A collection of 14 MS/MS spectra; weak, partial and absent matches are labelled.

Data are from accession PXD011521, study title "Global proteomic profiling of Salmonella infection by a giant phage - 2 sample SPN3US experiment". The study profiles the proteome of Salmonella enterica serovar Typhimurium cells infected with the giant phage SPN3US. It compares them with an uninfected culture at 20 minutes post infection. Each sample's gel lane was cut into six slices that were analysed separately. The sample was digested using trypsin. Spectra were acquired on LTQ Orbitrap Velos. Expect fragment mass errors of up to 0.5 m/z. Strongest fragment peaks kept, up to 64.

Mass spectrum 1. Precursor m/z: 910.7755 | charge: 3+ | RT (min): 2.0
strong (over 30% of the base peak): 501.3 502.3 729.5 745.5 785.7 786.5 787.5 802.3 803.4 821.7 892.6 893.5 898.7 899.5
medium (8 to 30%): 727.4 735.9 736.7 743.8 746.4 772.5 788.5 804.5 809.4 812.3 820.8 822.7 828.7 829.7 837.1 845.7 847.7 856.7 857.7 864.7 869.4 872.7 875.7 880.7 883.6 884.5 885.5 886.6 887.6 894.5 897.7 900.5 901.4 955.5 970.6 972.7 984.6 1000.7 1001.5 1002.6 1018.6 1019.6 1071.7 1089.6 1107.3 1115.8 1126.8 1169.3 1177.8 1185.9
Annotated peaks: -
Rank 1: unidentified

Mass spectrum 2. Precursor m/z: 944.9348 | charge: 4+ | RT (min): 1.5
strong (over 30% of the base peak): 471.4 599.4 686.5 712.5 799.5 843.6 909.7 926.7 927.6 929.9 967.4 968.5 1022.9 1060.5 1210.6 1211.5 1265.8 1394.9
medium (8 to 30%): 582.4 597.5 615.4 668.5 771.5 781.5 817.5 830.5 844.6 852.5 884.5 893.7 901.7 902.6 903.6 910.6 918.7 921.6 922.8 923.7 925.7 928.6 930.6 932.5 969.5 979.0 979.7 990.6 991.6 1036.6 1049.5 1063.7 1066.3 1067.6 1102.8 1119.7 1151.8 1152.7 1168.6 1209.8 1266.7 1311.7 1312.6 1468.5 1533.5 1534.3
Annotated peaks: 471.4 is y5, 582.4 is y6-NH3, 599.4 is y6, 712.5 is y7, 843.6 is y8, 921.6 is b17-H2O++, 930.6 is b17++, 990.6 is y9, 991.6 is y9 13C, 1049.5 is b9-H2O, 1063.7 is y19++, 1067.6 is b9, 1119.7 is y10, 1151.8 is b21++, 1265.8 is b23++, 1533.5 is b27++
Rank 1: YSMPVPM[+15.9949]MNIIN[+0.9840]GGEHADNNVDIQEFMIQPVGAK
ID confidence: 0.45
Lower-ranked matches: YSMPVPM[+15.9949]MNIINGGEHADN[+0.9840]NVDIQEFMIQPVGAK (0.10); YSMPVPM[+15.9949]MNIINGGEHADNN[+0.9840]VDIQEFMIQPVGAK (0.10); YSM[+15.9949]PVPMMNIINGGEHADN[+0.9840]NVDIQEFMIQPVGAK (0.05)
The fragments leave the site open.

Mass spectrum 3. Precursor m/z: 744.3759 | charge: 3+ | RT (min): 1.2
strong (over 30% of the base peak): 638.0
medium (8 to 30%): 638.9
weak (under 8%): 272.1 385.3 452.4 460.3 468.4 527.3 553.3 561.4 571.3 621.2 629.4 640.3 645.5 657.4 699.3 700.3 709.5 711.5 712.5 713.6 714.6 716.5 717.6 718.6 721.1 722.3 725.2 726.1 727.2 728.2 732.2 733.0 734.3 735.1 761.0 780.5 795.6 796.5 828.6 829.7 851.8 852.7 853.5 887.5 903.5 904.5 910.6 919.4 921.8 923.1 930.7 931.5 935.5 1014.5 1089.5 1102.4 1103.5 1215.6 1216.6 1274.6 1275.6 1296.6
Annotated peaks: 527.3 is b6, 640.3 is b7, 711.5 is b8, 761.0 is y14++, 796.5 is y15++, 935.5 is y8, 1296.6 is b14
Rank 1: GEAIGVIAAQSIGEPGTQLTM[+31.9898]R
ID confidence: 0.35
Lower-ranked matches: none

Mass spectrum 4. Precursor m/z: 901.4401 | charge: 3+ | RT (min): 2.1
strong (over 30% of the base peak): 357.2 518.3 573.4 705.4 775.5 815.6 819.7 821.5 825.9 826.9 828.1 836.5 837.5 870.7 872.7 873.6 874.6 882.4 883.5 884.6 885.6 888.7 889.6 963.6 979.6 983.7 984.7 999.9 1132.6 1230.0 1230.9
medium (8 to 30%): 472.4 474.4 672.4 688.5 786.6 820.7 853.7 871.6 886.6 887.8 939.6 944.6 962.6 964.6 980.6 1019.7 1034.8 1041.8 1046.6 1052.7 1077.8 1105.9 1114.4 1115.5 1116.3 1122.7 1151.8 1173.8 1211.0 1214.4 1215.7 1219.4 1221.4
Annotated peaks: 357.2 is y3, 472.4 is y4, 573.4 is y5, 672.4 is y6, 688.5 is b7-NH3, 705.4 is b7, 870.7 is b17++, 944.6 is b10-H2O, 962.6 is b10, 963.6 is y8, 964.6 is y8 13C, 999.9 is y18++, 1019.7 is b11, 1132.6 is b12, 1173.8 is b22++, 1221.4 is b23-H2O++, 1230.0 is b23++
Rank 1: SALQYAASVAGLM[+31.9898]ITTEC[+57.0215]MVTDLPK
ID confidence: 0.35
Lower-ranked matches: none

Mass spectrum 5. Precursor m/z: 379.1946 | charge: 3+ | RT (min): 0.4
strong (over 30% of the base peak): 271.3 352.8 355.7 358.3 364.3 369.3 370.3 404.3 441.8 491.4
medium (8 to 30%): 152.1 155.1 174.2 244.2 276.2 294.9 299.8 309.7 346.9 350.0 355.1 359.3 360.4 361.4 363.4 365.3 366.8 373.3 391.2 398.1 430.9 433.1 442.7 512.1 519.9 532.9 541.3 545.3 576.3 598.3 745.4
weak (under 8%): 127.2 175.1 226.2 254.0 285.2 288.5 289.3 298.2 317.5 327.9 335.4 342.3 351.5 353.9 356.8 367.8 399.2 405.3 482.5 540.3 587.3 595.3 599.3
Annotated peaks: 127.2 is a2, 155.1 is b2, 226.2 is a3, 271.3 is y4++, 276.2 is y2, 294.9 is y7+++, 298.2 is b6++, 299.8 is y5++, 366.8 is b7++, 391.2 is b4, 404.3 is y3, 405.3 is y3 13C, 430.9 is b8++, 441.8 is y7++, 491.4 is y8++, 519.9 is y9++, 541.3 is y4, 595.3 is b6, 598.3 is y5, 599.3 is y5 13C, 745.4 is y6
Rank 1: [+26.0157]-AGVHFGHQTR
ID confidence: 0.75
Lower-ranked matches: none

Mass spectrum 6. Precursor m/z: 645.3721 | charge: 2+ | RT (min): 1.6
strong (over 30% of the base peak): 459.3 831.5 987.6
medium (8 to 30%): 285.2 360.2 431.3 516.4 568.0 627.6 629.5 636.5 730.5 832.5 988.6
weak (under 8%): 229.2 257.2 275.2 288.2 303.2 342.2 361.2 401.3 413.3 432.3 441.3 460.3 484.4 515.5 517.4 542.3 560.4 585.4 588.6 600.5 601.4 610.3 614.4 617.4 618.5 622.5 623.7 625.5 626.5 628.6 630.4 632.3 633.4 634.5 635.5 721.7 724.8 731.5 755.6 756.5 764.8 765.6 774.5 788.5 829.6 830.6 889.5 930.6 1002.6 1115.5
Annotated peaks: 275.2 is a2, 285.2 is b2-H2O, 288.2 is y2, 303.2 is b2, 342.2 is b3-H2O, 360.2 is b3, 361.2 is b3 13C, 401.3 is y3, 431.3 is a4, 441.3 is b4-H2O, 459.3 is b4, 460.3 is b4 13C, 516.4 is y4, 517.4 is y4 13C, 542.3 is b5-H2O, 560.4 is b5, 568.0 is y10++, 629.5 is y5, 630.4 is y5 13C, 633.4 is a6, 636.5 is precursor-H2O++, 730.5 is y6, 731.5 is y6 13C, 756.5 is b7-H2O, 774.5 is b7, 831.5 is y7, 832.5 is y7 13C, 889.5 is b8, 930.6 is y8, 987.6 is y9, 988.6 is y9 13C, 1002.6 is b9
Rank 1: [+42.0106]-LFGVTTLDIIR
ID confidence: 0.85
Lower-ranked matches: none
PTMs: acetylation on the N-terminus
Backbone bonds with an ion: 9 of 10

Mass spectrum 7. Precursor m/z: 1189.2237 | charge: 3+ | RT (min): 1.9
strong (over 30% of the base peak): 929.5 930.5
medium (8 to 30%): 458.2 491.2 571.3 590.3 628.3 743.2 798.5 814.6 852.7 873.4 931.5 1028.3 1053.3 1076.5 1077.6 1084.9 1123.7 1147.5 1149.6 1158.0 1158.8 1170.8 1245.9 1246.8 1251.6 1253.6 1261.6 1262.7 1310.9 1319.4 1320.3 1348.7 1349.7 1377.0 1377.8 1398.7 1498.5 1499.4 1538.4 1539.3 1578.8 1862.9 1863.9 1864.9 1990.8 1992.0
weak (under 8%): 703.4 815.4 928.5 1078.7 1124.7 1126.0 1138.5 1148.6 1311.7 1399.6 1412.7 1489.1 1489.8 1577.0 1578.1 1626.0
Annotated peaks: 458.2 is b3, 491.2 is y5, 571.3 is b4, 590.3 is y6, 628.3 is b5, 703.4 is y7, 743.2 is b6, 852.7 is y18++, 928.5 is b8, 929.5 is y9, 930.5 is y9 13C, 1028.3 is y21++, 1053.3 is b20++, 1076.5 is y10, 1077.6 is y10 13C, 1084.9 is y22++, 1138.5 is b10, 1147.5 is y11, 1148.6 is y11 13C, 1158.0 is y23++, 1245.9 is b24++, 1251.6 is b11, 1261.6 is y12, 1310.9 is y26-H2O++ or b25-NH3++, 1319.4 is b25++, 1348.7 is y13, 1349.7 is y13 13C, 1377.0 is y27++, 1398.7 is b12, 1399.6 is b12 13C, 1498.5 is y30++, 1538.4 is b29++, 1862.9 is b16, 1863.9 is b16 13C, 1990.8 is b18, 1992.0 is b18 13C
Rank 1: C[+39.9949]WQLGDANPILFIHDVGAGGLSNAM[+15.9949]PELVSDGGR
ID confidence: 0.70
Lower-ranked matches: none

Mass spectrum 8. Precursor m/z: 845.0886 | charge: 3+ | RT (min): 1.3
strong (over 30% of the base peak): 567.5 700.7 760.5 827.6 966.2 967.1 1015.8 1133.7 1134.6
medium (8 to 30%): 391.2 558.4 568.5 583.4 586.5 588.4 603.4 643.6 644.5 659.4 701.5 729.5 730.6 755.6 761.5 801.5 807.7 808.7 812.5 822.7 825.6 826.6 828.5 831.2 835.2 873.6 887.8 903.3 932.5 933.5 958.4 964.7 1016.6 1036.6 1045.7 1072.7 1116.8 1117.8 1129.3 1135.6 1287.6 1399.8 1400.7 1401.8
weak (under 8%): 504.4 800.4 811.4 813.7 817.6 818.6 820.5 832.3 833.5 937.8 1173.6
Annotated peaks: 567.5 is y11++, 583.4 is b6-H2O, 588.4 is y6, 659.4 is y7, 700.7 is b13++, 729.5 is b7, 760.5 is y8, 761.5 is y8 13C, 831.2 is b15++, 873.6 is y9, 887.8 is b16++, 903.3 is y17++, 964.7 is b18-H2O++, 1036.6 is y10, 1133.7 is y11, 1134.6 is y11 13C, 1173.6 is b11, 1287.6 is b12, 1400.7 is b13, 1401.8 is b13 13C
Rank 1: IELSSAQQ[+0.9840]TDVNLPYITADATGPK
ID confidence: 0.45
Lower-ranked matches: IELSSAQQTDVN[+0.9840]LPYITADATGPK (0.40); IELSSAQ[+0.9840]QTDVNLPYITADATGPK (0.05)
The fragments leave the site open.

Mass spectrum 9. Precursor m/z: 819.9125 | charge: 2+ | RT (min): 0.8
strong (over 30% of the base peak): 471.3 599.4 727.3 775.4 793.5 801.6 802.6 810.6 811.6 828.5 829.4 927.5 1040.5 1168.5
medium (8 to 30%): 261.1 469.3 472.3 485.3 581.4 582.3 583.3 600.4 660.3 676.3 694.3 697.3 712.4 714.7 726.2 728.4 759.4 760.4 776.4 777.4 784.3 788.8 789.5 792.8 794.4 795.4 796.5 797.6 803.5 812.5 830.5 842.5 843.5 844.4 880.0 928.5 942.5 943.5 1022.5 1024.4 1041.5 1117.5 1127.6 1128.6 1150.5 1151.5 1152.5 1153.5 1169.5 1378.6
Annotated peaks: -
Rank 1: no confident match

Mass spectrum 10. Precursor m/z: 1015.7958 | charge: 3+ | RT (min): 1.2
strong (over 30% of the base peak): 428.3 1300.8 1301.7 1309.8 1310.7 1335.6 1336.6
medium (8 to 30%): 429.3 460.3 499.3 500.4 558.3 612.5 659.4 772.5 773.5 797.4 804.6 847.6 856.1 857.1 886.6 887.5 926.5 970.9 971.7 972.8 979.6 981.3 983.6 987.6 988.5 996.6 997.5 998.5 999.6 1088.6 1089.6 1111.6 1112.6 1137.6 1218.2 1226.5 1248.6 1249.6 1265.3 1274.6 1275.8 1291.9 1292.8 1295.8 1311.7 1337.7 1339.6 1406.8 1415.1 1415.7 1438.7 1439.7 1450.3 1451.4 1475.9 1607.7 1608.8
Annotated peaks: 428.3 is y4, 429.3 is y4 13C, 499.3 is y5, 500.4 is y5 13C, 612.5 is y6, 772.5 is y7, 773.5 is y7 13C, 797.4 is b7, 804.6 is y15++, 856.1 is b16++, 886.6 is y8, 887.5 is y8 13C, 926.5 is b8, 979.6 is b18++, 983.6 is b9, 987.6 is y9, 988.5 is y9 13C, 1088.6 is y10, 1089.6 is y10 13C, 1111.6 is b10, 1112.6 is b10 13C, 1137.6 is b21++, 1226.5 is b11, 1248.6 is y11, 1249.6 is y11 13C, 1265.3 is b23-H2O++, 1300.8 is b24-H2O++, 1309.8 is b24++, 1335.6 is y12, 1336.6 is y12 13C, 1339.6 is b12, 1406.8 is y13, 1438.7 is b13, 1439.7 is b13 13C, 1450.3 is b27++ or y26-H2O++, 1607.7 is y15, 1608.8 is y15 13C
Rank 1: GAN[+0.9840]FDKYEGQDIVSNASC[+57.0215]TTNC[+57.0215]LAPLAK
ID confidence: 0.85
Lower-ranked matches: none
PTMs: deamidation on N3, carbamidomethylation on C18 and carbamidomethylation on C22
Backbone bonds with an ion: 17 of 27

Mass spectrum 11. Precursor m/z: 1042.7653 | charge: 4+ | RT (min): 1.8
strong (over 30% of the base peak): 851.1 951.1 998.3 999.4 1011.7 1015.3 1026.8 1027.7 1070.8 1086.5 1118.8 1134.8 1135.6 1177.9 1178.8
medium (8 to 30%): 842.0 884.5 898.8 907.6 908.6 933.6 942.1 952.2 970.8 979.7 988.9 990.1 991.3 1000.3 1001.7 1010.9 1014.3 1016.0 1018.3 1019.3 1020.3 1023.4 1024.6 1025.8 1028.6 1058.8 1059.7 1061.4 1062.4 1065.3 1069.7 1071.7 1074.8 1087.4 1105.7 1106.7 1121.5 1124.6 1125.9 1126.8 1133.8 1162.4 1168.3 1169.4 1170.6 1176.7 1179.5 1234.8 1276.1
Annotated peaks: 884.5 is b9, 951.1 is b19++, 979.7 is b20++, 999.4 is b10, 1000.3 is b10 13C, 1015.3 is b21++, 1058.8 is b22++, 1070.8 is y18++, 1086.5 is b11, 1087.4 is b11 13C, 1134.8 is y20++, 1177.9 is y21++, 1234.8 is y22++
Rank 1: LAVVSTANQDSPLM[+15.9949]GEAISGASGFPILGLDVW[+31.9898]EHAYYLK
ID confidence: 0.25
Lower-ranked matches: none

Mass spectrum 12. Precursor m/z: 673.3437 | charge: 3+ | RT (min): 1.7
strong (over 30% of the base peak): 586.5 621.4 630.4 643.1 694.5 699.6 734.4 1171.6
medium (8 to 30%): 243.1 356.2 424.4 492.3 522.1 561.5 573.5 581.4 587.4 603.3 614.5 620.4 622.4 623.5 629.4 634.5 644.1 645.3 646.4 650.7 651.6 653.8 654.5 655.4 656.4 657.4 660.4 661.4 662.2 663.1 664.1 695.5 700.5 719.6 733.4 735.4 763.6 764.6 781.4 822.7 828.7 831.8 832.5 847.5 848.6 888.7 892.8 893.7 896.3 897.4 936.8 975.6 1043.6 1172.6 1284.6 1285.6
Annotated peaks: 243.1 is b2, 356.2 is b3, 424.4 is y7++, 492.3 is y4, 581.4 is b5, 586.5 is b11++, 603.3 is y5-H2O, 621.4 is y5, 622.4 is y5 13C, 643.1 is b12++, 663.1 is y12++, 694.5 is b6, 695.5 is b6 13C, 699.6 is b13++, 719.6 is y13++, 734.4 is y6, 735.4 is y6 13C, 781.4 is b7, 828.7 is b15++, 847.5 is y7, 848.6 is y7 13C, 888.7 is y16++, 936.8 is b17++, 975.6 is y9, 1043.6 is b9, 1171.6 is b11, 1172.6 is b11 13C, 1284.6 is b12, 1285.6 is b12 13C
Rank 1: LELPQLSDFGALLEEQ[+0.9840]SK
ID confidence: 0.95
Lower-ranked matches: none
PTMs: deamidation on Q16
Backbone bonds with an ion: 12 of 17

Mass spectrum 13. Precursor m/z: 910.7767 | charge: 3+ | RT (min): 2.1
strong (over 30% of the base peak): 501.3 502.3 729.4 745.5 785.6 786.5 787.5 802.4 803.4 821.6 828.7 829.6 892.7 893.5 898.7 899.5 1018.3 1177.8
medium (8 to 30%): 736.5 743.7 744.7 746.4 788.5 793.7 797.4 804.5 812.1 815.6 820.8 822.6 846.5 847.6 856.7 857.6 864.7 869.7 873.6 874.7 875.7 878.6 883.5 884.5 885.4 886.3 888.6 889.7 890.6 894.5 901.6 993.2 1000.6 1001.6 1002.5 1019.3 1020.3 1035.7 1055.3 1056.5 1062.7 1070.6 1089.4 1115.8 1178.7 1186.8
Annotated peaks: 501.3 is y4, 502.3 is y4 13C, 729.4 is y6, 786.5 is y7, 793.7 is b16++, 820.8 is y16++, 864.7 is b18++, 883.5 is y8-H2O, 884.5 is y8-NH3, 901.6 is y8, 1002.5 is y9
Rank 1: NMITGAAQMDGAILVVAATDGPMPQTR selected as M+1
ID confidence: 0.25
Lower-ranked matches: NMITGAAQ[+0.9840]MDGAILVVAATDGPMPQTR (0.25); N[+0.9840]MITGAAQMDGAILVVAATDGPMPQTR (0.20)

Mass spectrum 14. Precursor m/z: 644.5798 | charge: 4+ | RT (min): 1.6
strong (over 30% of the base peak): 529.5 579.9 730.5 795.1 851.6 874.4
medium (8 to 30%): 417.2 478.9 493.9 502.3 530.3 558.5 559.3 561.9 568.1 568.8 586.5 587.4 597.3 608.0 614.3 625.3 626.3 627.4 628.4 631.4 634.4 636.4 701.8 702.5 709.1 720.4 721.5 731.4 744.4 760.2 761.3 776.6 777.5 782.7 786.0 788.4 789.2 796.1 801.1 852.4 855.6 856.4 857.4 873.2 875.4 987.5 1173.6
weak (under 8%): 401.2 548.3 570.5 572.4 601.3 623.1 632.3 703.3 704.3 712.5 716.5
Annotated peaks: 478.9 is y9++, 529.5 is y10++, 548.3 is y5, 579.9 is y11++, 701.8 is y13++, 720.4 is y7, 730.5 is y14++, 795.1 is y15++, 851.6 is y16++, 856.4 is b8-H2O, 874.4 is b8, 875.4 is b8 13C, 987.5 is b9, 1173.6 is b11
Rank 1: VIN[+0.9840]DNFGIIEGLMTTVHATTATQK
ID confidence: 0.45
Lower-ranked matches: VINDN[+0.9840]FGIIEGLMTTVHATTATQK (0.45)
The fragments leave the site open.